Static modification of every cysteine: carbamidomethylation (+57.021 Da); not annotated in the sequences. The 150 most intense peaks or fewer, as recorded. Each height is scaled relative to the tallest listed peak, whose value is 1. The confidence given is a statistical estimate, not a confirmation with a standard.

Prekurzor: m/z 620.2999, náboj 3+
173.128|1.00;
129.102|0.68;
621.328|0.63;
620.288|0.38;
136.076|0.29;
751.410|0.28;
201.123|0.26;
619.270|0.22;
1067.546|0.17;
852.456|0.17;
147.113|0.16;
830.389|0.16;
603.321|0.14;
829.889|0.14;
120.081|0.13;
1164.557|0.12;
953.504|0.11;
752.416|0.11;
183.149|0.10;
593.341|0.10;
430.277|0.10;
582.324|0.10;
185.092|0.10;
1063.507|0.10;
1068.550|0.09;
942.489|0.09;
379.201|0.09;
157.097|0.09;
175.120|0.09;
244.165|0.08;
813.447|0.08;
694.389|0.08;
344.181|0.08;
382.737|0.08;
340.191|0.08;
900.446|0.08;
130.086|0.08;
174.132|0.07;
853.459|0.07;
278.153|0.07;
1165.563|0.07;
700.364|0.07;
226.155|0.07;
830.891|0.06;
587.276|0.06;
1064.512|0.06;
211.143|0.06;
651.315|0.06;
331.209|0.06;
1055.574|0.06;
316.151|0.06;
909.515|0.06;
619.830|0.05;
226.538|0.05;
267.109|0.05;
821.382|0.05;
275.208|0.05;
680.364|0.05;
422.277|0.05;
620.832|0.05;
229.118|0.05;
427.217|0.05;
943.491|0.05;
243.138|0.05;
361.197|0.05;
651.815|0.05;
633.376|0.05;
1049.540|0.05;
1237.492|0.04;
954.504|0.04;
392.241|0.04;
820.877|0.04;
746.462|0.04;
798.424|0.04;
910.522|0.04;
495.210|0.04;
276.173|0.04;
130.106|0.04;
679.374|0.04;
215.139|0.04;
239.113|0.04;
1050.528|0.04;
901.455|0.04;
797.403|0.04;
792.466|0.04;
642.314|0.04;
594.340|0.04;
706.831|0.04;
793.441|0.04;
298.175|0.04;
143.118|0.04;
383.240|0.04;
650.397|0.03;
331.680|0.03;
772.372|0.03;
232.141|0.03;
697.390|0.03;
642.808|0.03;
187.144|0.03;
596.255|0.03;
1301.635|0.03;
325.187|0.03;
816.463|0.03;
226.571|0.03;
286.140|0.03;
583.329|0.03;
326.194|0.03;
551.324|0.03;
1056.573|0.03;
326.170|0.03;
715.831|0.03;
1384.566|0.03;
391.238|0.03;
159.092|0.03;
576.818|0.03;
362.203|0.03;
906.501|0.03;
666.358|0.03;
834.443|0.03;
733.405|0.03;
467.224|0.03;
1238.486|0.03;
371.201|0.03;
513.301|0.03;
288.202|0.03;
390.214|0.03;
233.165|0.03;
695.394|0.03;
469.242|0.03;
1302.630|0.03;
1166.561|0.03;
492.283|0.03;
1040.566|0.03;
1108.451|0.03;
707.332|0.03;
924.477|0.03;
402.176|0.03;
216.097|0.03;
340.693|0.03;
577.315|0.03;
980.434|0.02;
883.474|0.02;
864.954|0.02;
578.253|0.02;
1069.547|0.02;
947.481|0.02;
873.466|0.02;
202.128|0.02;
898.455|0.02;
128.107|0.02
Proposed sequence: SLDIEHTYGYEEFKK
Est. probability: 0.99
Mods: none | Chemical formula: C85H123N19O28 | Explained intensity: 38% | Protein match: Domain HDIG-containing protein (Ferpe_1379, H9UD61) | Residues: 32-46 | Order not fixed by the main ion series: S1-L2, G9-Y10
Ions assigned: 147.113: y1 +K, 275.208: y2 +K, 422.277: y3 +F, 551.324: y4 +E, 680.364: y5 +E, 900.446: y7 +GY, 1063.507: y8 +Y, 1164.557: y9 +T, 651.315: y10^2+ +H, 715.831: y11^2+ +E, 772.372: y12^2+ +I, 829.889: y13^2+ +D, 201.123: b2 +SL, 316.151: b3 +D, 129.102: y1-H2O, 130.086: y1-NH3, 331.680: y5-H2O^2+, 642.314: y10-H2O^2+, 706.831: y11-H2O^2+, 820.877: y13-H2O^2+, 821.382: y13-NH3^2+, 173.128: a2, 402.176: internal-HTY, 120.081: imm. F, 136.076: imm. Y, 130.106: y1-H2O iso1, 174.132: a2 iso1, 202.128: b2 iso1, 651.815: y10^2+ iso1, 707.332: y11-H2O^2+ iso1, 830.389: y13^2+ iso1, 830.891: y13^2+ iso2, 901.455: y7 iso1, 1064.512: y8 iso1, 1165.563: y9 iso1, 1166.561: y9 iso2
Another precursor seems to contribute: LPKENPLNTTGTYVVGR, charge 3, m/z 620.34; its peaks: 175.120: y1, 211.143: b2, 232.141: y2, 331.209: y3, 430.277: y4, 582.324: b5, 593.341: y5, 679.374: b6, 694.389: y6, 751.410: y7, 792.466: b7, 852.456: y8, 906.501: b8, 953.504: y9, 1067.546: y10

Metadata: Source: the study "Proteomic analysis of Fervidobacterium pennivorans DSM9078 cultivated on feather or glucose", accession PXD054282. This one is from Fervidobacterium pennivorans DSM 9078. The sample: strain: DSM 9078; genome: CP003260. Proteins were subjected to digestion with trypsin. The peptides were measured on Orbitrap Exploris 480.